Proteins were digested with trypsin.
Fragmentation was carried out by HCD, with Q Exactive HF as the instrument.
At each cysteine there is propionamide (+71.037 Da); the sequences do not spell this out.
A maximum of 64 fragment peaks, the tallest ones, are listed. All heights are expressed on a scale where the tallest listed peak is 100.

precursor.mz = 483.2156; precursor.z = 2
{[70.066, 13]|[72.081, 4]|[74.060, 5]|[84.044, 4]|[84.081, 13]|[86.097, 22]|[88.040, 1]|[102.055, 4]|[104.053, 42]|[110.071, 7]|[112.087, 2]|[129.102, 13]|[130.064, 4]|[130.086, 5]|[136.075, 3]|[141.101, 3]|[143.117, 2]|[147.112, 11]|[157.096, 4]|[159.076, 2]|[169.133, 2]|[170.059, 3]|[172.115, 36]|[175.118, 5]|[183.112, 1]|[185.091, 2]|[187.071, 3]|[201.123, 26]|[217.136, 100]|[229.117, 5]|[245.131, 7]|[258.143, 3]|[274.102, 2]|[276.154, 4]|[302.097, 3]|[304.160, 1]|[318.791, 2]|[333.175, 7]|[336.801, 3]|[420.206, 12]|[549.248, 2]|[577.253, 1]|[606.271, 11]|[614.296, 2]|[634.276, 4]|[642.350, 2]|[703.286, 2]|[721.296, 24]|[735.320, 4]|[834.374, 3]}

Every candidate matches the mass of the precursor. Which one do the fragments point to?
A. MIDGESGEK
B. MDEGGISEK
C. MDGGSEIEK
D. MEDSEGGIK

A, sequence MIDGESGEK. Counting the matched b and y ions gives 9 for A, 3 for B, 3 for C and 2 for D.

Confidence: 99%
Fragment matches: y1 (147.112); y2 (276.154); y3 (333.175); y4 (420.206); y5 (549.248); y6 (606.271); y7 (721.296); y8 (834.374); b2 (245.131); y1-H2O (129.102); y1-NH3 (130.086); y2-H2O (258.143); y7-H2O (703.286); a2 (217.136); internal GE-CO (159.076); internal GE (187.071); internal ID-CO (201.123); internal ID (229.117); internal GES (274.102); internal DGE (302.097); E-H2O immonium (84.044); K-NH3 immonium (84.081); L/I immonium (86.097); D immonium (88.040); E immonium (102.055); M immonium (104.053)